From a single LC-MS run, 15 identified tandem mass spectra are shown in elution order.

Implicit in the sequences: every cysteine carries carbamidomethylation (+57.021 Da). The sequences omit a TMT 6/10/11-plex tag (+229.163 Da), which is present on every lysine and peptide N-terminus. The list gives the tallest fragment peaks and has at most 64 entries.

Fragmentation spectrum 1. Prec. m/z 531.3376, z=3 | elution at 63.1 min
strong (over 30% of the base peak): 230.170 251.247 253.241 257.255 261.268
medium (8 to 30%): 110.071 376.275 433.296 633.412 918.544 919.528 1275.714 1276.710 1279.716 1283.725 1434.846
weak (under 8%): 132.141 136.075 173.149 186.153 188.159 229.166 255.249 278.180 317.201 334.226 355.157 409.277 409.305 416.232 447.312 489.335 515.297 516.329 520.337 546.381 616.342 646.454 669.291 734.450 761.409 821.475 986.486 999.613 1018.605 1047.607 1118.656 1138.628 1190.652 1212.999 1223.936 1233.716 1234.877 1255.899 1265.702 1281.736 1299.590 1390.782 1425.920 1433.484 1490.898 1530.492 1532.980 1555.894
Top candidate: SKPSTSLGK
Estimated confidence: good
Bond coverage: 6 of 8; From protein: Microtubule-associated protein 1 (MGAL_10B001951, A0A8B6FCP0)
Identified fragments:
- whole tag, 230.170
- y7, 918.544
- y2, 433.296
- y4, 633.412
- y1, 376.275
- y3, 546.381
- b1, 317.201
- b6-NH3(2+), 515.297

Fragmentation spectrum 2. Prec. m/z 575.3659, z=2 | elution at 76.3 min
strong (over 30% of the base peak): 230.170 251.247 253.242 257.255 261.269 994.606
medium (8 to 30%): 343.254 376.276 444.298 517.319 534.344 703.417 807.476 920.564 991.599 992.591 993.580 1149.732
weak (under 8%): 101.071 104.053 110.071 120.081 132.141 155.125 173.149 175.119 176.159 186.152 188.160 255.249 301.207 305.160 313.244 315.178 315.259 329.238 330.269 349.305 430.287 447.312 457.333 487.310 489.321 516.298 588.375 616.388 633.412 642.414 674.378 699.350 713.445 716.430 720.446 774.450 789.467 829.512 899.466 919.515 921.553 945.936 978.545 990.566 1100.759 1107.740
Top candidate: LSSVSAK
Estimated confidence: good
Bond coverage: 6 of 6; From protein: Dystonin (MGAL_10B005240, A0A8B6H9N8)
Identified fragments:
- whole tag, 230.170
- y1, 376.276
- y6, 807.476
- y3, 534.344
- b3, 517.319
- b1, 343.254
- b5, 703.417
- a1, 315.259
- b4, 616.388
- y5, 720.446
- y2, 447.312
- b2, 430.287
- b6, 774.450
- y4, 633.412
- a3, 489.321
- y6-H2O, 789.467

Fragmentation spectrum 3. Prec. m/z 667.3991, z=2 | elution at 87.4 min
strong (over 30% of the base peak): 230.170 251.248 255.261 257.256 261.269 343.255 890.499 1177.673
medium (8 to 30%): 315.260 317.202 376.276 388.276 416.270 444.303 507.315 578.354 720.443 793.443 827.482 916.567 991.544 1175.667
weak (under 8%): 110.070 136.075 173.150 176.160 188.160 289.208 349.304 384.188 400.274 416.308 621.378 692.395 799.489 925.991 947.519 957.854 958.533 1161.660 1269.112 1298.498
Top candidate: ITPTNAMK
Estimated confidence: firm
Bond coverage: 7 of 7; From protein: U1 small nuclear ribonucleoprotein A (MGAL_10B086319, A0A8B6CJM7)
Identified fragments:
- whole tag, 230.170
- y6, 890.499
- b1, 343.255
- y7, 991.544
- a1, 315.260
- b2, 444.303
- y1, 376.276
- y5, 793.443
- y2, 507.315
- y3, 578.354
- b6, 827.482
- a2, 416.308
- y4, 692.395
- int(PTNA), 384.188
- b7, 958.533
- a6, 799.489

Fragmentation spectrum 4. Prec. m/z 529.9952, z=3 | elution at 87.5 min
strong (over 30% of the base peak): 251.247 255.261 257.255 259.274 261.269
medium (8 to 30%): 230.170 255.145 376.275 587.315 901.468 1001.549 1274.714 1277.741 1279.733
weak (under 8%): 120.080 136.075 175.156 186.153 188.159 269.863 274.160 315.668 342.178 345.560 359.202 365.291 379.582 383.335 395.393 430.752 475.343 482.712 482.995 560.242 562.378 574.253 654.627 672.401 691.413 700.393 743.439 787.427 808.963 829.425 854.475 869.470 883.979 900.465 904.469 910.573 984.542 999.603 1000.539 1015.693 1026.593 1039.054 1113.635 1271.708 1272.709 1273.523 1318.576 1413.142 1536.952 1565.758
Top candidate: KFYESVK
Estimated confidence: good
Bond coverage: 6 of 6
Identified fragments:
- whole tag, 230.170
- y6, 1001.549
- y1, 376.275
- y3, 562.378
- y4, 691.413
- y5, 854.475
- b4, 1026.593
- y6-NH3, 984.542
- b5, 1113.635
- imm(Y), 136.075
- y2, 475.343
- imm(F), 120.080

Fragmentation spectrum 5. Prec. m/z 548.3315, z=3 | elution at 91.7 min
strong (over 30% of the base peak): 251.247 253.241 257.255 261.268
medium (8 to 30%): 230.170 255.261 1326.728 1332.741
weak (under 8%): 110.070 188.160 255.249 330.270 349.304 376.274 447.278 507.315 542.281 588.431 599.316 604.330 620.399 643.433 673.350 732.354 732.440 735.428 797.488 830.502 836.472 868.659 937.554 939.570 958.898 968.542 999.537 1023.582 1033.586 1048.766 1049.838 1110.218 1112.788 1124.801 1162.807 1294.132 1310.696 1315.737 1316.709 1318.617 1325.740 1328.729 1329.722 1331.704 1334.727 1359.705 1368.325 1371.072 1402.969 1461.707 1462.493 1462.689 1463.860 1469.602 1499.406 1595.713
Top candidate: GKYTDIMK
Estimated confidence: good
Bond coverage: 6 of 7
Identified fragments:
- whole tag, 230.170
- y1, 376.274
- y3, 620.399
- y2, 507.315
- y5, 836.472
- y6, 999.537
- b5, 1023.582
- y4, 735.428

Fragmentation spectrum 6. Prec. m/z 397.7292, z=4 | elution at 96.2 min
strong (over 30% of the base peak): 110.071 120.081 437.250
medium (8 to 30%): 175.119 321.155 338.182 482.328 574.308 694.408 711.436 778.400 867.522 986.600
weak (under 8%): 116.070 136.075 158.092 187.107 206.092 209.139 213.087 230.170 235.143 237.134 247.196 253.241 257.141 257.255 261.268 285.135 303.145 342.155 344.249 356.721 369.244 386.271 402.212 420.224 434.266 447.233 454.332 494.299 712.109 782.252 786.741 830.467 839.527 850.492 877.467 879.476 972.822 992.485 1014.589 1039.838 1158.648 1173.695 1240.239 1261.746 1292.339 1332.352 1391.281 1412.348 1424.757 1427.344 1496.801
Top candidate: RIPDVGFHVYR
Estimated confidence: firm
Bond coverage: 9 of 10; From protein: Bifunctional polynucleotide phosphatase/kinase (MGAL_10B068040, A0A8B6GZQ1)
Identified fragments:
- imm(H), 110.071
- imm(F), 120.081
- y3, 437.250
- b6, 867.522
- y2, 338.182
- y1, 175.119
- y2-NH3, 321.155
- y4, 574.308
- b2-NH3, 482.328
- a7, 986.600
- y6, 778.400
- b4-NH3, 694.408
- b4, 711.436
- imm(Y), 136.075
- int(HV-CO), 209.139
- y1-NH3, 158.092
- b7, 1014.589
- int(PD), 213.087
- a6, 839.527
- int(HV), 237.134
- whole tag, 230.170
- b1, 386.271
- y8, 992.485
- int(GFH), 342.155
- y3-NH3, 420.224
- b6(2+), 434.266
- y7, 877.467
- int(FH), 285.135
- int(FH-CO), 257.141
- b6-NH3, 850.492

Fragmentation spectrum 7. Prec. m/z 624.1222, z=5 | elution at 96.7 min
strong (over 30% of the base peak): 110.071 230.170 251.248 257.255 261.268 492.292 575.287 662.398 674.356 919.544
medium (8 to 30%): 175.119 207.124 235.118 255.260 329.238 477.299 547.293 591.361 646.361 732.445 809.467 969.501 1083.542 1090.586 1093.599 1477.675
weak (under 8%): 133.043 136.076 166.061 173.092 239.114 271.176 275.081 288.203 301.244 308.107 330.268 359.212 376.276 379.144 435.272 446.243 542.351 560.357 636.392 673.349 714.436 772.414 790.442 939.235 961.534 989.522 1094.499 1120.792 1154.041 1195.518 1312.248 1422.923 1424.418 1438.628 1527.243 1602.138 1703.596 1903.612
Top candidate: ESEVPHTATTKPCHNCFAVGFIR
Estimated confidence: firm
Bond coverage: 14 of 22; From protein: Protein SSUH2 homolog (MGAL_10B031343, A0A8B6BW57)
Identified fragments:
- b4, 674.356
- b3, 575.287
- imm(H), 110.071
- y6, 662.398
- y4, 492.292
- whole tag, 230.170
- y5, 591.361
- y8, 969.501
- y7, 809.467
- int(PH), 235.118
- a4, 646.361
- y12, 1477.675
- y9, 1083.542
- y1, 175.119
- a3, 547.293
- int(PH-CO), 207.124
- y2-NH3, 271.176
- int(HT), 239.114
- b2, 446.243
- y2, 288.203
- int(NC), 275.081
- int(TTK), 560.357
- y3, 435.272
- imm(C(cam)), 133.043
- int(TA), 173.092
- b1, 359.212
- int(CF), 308.107
- int(TTK-H2O), 542.351
- int(CFA), 379.144

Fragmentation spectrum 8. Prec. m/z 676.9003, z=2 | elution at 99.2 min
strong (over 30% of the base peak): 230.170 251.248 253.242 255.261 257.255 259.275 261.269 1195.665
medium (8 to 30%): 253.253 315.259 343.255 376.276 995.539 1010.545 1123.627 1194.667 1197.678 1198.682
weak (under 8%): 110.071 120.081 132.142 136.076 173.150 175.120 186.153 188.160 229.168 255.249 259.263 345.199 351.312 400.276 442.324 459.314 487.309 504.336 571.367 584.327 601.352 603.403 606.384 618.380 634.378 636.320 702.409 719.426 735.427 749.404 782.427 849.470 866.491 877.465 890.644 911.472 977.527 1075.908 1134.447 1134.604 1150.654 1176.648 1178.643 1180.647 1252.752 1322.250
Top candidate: LGSFTNQK
Estimated confidence: good
Bond coverage: 7 of 7; From protein: NADPH-ferrihemoprotein reductase (MGAL_10B064900, A0A8B6F0F2)
Identified fragments:
- whole tag, 230.170
- y7, 1010.545
- a1, 315.259
- y1, 376.276
- b1, 343.255
- b3, 487.309
- b6, 849.470
- y5, 866.491
- b4, 634.378
- b5, 735.427
- y4, 719.426
- y2, 504.336
- y3, 618.380
- a4, 606.384
- b2, 400.276
- a3, 459.314
- b7, 977.527
- imm(F), 120.081
- y3-NH3, 601.352

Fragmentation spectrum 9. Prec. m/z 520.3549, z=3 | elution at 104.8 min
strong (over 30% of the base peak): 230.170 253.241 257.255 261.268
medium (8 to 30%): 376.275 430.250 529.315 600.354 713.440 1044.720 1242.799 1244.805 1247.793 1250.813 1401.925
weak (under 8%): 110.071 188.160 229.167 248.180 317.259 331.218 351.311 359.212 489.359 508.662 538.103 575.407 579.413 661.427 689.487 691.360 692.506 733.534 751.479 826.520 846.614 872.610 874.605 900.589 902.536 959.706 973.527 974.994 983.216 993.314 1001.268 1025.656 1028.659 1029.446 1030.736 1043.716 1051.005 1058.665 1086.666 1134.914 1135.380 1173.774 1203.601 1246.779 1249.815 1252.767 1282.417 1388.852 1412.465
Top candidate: EAVALLKK
Estimated confidence: firm
Bond coverage: 7 of 7
Identified fragments:
- whole tag, 230.170
- y1, 376.275
- b4, 600.354
- b2, 430.250
- b3, 529.315
- b5, 713.440
- b1, 359.212
- y3, 846.614
- b6, 826.520
- y5, 1030.736
- y4, 959.706
- a1, 331.218
- y2, 733.534

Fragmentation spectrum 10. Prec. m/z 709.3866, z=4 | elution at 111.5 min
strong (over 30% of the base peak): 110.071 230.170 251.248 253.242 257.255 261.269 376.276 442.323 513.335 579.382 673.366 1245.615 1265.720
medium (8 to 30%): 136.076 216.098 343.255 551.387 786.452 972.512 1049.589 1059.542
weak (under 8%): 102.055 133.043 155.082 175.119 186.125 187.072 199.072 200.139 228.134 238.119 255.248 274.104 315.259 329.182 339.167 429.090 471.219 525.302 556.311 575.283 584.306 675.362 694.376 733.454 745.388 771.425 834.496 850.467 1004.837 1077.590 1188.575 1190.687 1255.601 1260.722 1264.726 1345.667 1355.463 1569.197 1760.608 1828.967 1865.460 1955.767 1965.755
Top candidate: IVHPGTTNLITNVGESGEICHK
Estimated confidence: firm
Bond coverage: 14 of 21; From protein: Uncharacterized protein (MGAL_10B016429, A0A8B6CE69)
Identified fragments:
- b3, 579.382
- y3, 673.366
- b2, 442.323
- whole tag, 230.170
- y2, 513.335
- y1, 376.276
- y9, 1245.615
- imm(H), 110.071
- y4, 786.452
- a3, 551.387
- y7, 1059.542
- int(TN), 216.098
- b1, 343.255
- y6, 972.512
- b8, 1049.589
- a1, 315.259
- int(NL-CO), 200.139
- int(GE), 187.072
- imm(C(cam)), 133.043
- y8, 1188.575
- int(TNL), 329.182
- int(PG), 155.082
- imm(E), 102.055
- int(GES), 274.104
- int(NL), 228.134
- b5, 733.454
- int(PGTTNL), 584.306
- b6, 834.496
- b8(2+), 525.302
- int(PGTTN), 471.219

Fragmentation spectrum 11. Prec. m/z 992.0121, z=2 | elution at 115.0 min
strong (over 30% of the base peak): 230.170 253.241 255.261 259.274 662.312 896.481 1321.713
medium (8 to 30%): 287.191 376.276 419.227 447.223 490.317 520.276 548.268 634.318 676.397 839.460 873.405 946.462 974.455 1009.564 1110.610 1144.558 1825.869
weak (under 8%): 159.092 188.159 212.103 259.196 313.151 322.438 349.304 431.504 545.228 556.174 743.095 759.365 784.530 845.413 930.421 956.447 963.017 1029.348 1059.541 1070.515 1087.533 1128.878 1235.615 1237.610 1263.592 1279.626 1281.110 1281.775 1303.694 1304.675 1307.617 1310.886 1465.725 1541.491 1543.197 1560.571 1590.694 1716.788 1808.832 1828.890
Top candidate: GCTNPNTIGYWNK
Estimated confidence: firm
Bond coverage: 12 of 12
Identified fragments:
- b4, 662.312
- whole tag, 230.170
- y5, 896.481
- y9, 1321.713
- b7, 974.455
- y3, 676.397
- b9, 1144.558
- y1, 376.276
- a7, 946.462
- b3, 548.268
- y2, 490.317
- a2, 419.227
- a3, 520.276
- a4, 634.318
- b6, 873.405
- y6, 1009.564
- y4, 839.460
- y7, 1110.610
- b2, 447.223
- b1, 287.191
- b8, 1087.533
- b10, 1307.617
- a8, 1059.541
- int(TNP), 313.151
- b5, 759.365
- a10, 1279.626
- y9-NH3, 1304.675
- imm(W), 159.092
- b7-H2O, 956.447
- y9-H2O, 1303.694
- a6, 845.413
- b8-NH3, 1070.515
- int(NP), 212.103
- a1, 259.196

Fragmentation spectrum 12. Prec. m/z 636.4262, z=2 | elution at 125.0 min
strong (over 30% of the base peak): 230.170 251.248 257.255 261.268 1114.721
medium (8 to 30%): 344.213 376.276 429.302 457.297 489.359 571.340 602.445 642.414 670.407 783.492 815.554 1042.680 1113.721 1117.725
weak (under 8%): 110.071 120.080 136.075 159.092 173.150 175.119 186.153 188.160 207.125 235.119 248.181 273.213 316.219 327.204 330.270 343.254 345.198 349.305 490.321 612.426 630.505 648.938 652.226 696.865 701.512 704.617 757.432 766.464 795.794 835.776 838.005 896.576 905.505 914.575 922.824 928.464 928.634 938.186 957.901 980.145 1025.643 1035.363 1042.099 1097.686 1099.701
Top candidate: NINVILK
Estimated confidence: firm
Bond coverage: 6 of 6
Identified fragments:
- whole tag, 230.170
- b4, 670.407
- b3, 571.340
- y1, 376.276
- b1, 344.213
- b5, 783.492
- y2, 489.359
- y3, 602.445
- y5, 815.554
- a4, 642.414
- b2, 457.297
- a2, 429.302
- y6, 928.634
- a1, 316.219
- b6, 896.576
- y4, 701.512
- int(INV), 327.204
- b5-NH3, 766.464

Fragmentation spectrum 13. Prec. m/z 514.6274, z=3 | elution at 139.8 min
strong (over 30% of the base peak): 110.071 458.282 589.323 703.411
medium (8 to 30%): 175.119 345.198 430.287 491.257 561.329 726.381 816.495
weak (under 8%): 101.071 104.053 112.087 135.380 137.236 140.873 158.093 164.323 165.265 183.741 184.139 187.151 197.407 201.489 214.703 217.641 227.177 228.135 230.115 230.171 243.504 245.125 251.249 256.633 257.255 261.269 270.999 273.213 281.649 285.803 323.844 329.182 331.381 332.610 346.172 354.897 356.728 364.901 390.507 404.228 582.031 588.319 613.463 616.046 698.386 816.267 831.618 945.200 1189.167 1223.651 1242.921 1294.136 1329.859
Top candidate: DIMHLLVQTSR
Estimated confidence: firm
Bond coverage: 7 of 10; From protein: Uncharacterized protein (MGAL_10B024501, A0A8B6BMC1)
Identified fragments:
- b3, 589.323
- imm(H), 110.071
- y6, 703.411
- b2, 458.282
- b4, 726.381
- y7, 816.495
- b1, 345.198
- a3, 561.329
- a2, 430.287
- y1, 175.119
- y4, 491.257
- a4, 698.386
- int(VQ), 228.135
- imm(M), 104.053
- y1-NH3, 158.093
- int(LL), 227.177
- whole tag, 230.171
- int(QT), 230.115
- y2-NH3, 245.125
- int(VQT), 329.182
- y3-NH3, 346.172
- imm(R-NH3), 112.087
- imm(Q), 101.071

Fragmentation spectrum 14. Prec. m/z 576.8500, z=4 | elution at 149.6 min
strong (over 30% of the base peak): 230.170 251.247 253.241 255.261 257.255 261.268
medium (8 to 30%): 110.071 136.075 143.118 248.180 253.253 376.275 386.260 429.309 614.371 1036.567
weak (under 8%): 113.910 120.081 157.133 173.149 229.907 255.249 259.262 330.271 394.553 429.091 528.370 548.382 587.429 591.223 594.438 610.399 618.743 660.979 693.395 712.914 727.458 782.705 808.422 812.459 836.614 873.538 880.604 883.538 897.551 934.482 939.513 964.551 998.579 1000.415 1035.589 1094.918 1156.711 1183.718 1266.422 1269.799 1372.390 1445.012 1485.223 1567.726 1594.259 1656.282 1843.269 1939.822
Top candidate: KFDDAIEFFKK
Estimated confidence: good
Bond coverage: 6 of 10; From protein: Uncharacterized protein (MGAL_10B053203, A0A8B6FKL3)
Identified fragments:
- whole tag, 230.170
- y1, 376.275
- b4, 964.551
- imm(F), 120.081
- y6, 1269.799
- b1, 587.429
- y5, 1156.711
- y3, 880.604
- b5, 1035.589

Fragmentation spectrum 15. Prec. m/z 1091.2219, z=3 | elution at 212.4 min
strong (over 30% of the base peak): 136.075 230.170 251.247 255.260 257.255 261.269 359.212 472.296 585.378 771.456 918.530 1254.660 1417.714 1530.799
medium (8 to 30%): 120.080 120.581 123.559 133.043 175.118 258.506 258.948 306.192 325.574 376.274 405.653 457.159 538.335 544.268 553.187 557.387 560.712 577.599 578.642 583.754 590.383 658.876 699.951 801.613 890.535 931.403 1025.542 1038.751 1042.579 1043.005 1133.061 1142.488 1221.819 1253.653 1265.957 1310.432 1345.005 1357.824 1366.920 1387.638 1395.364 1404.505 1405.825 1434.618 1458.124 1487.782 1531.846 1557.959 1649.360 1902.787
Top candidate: ELLWFYQDGCSLIYPDKFEAYR
Estimated confidence: good
Bond coverage: 10 of 21
Identified fragments:
- y8, 1254.660
- b5, 918.530
- b3, 585.378
- b4, 771.456
- y9, 1417.714
- b2, 472.296
- whole tag, 230.170
- y10, 1530.799
- b1, 359.212
- imm(Y), 136.075
- y6, 1042.579
- a3, 557.387
- imm(C(cam)), 133.043
- y6-NH3, 1025.542
- y1, 175.118
- imm(F), 120.080

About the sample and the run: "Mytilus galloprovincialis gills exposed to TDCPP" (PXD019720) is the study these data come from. The biological material was derived from Mytilus galloprovincialis. Proteins were subjected to digestion with trypsin. Which instrument? LTQ Orbitrap Elite.